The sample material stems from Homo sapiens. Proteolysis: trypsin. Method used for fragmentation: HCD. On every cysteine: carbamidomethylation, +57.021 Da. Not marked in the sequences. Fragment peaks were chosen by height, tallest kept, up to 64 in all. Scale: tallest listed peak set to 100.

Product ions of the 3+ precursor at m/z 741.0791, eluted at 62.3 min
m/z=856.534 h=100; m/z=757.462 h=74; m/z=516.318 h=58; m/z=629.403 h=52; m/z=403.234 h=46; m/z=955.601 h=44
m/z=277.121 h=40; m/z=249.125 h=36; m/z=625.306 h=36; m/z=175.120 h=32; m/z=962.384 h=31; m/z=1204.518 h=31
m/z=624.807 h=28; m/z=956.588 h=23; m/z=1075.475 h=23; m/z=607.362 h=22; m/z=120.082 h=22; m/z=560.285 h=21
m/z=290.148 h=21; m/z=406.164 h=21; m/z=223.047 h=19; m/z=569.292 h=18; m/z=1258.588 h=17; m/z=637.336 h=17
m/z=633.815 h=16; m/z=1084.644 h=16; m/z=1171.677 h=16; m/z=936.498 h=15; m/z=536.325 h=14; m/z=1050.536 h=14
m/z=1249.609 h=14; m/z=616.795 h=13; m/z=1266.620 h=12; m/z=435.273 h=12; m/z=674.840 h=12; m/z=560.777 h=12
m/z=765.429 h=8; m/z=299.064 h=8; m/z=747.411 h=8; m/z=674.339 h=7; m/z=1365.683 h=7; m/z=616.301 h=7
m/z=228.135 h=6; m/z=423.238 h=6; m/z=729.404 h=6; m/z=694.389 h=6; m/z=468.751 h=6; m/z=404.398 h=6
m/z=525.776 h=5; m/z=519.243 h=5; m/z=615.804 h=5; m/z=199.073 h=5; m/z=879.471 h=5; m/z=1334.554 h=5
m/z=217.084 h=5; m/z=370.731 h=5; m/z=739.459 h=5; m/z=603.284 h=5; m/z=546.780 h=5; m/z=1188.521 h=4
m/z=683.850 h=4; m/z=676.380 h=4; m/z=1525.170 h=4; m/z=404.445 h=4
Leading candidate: TALHLASANGNSEVVQLLLDR [fairly confident]
Molecular formula: C95H161N29O32 | Monoisotopic mass: 2220.1862 Da | Error: +13.1 ppm | Matched intensity: 67% | Measured neutral mass: 2220.215 Da | Order not fixed by the main ion series: T1-H4
What each peak is:
m/z=856.534 h=100 label=y7; m/z=757.462 h=74 label=y6; m/z=516.318 h=58 label=y4; m/z=629.403 h=52 label=y5; m/z=403.234 h=46 label=y3; m/z=955.601 h=44 label=y8
m/z=277.121 h=40 label=?; m/z=249.125 h=36 label=?; m/z=625.306 h=36 label=b13-NH3++; m/z=175.120 h=32 label=y1; m/z=962.384 h=31 label=?; m/z=1204.518 h=31 label=?
m/z=624.807 h=28 label=b13-H2O++; m/z=956.588 h=23 label=?; m/z=1075.475 h=23 label=?; m/z=607.362 h=22 label=b6; m/z=120.082 h=22 label=?; m/z=560.285 h=21 label=b12-H2O++
m/z=290.148 h=21 label=y2; m/z=406.164 h=21 label=?; m/z=223.047 h=19 label=?; m/z=569.292 h=18 label=b12++; m/z=1258.588 h=17 label=?; m/z=637.336 h=17 label=?
m/z=633.815 h=16 label=b13++; m/z=1084.644 h=16 label=y9; m/z=1171.677 h=16 label=y10; m/z=936.498 h=15 label=b10; m/z=536.325 h=14 label=b5; m/z=1050.536 h=14 label=b11
m/z=1249.609 h=14 label=?; m/z=616.795 h=13 label=?; m/z=1266.620 h=12 label=b13; m/z=435.273 h=12 label=internal-ALHL; m/z=674.840 h=12 label=b14-NH3++; m/z=560.777 h=12 label=b12-NH3++
m/z=765.429 h=8 label=b8; m/z=299.064 h=8 label=?; m/z=747.411 h=8 label=b8-H2O; m/z=674.339 h=7 label=b14-H2O++; m/z=1365.683 h=7 label=b14; m/z=616.301 h=7 label=?
m/z=228.135 h=6 label=internal-VQ; m/z=423.238 h=6 label=b4; m/z=729.404 h=6 label=?; m/z=694.389 h=6 label=b7; m/z=468.751 h=6 label=b10++; m/z=404.398 h=6 label=?
m/z=525.776 h=5 label=b11++; m/z=519.243 h=5 label=?; m/z=615.804 h=5 label=?; m/z=199.073 h=5 label=internal-SE-H2O; m/z=879.471 h=5 label=b9; m/z=1334.554 h=5 label=?
m/z=217.084 h=5 label=internal-SE; m/z=370.731 h=5 label=?; m/z=739.459 h=5 label=y6-H2O; m/z=603.284 h=5 label=?; m/z=546.780 h=5 label=?; m/z=1188.521 h=4 label=?
m/z=683.850 h=4 label=?; m/z=676.380 h=4 label=b7-H2O; m/z=1525.170 h=4 label=?; m/z=404.445 h=4 label=?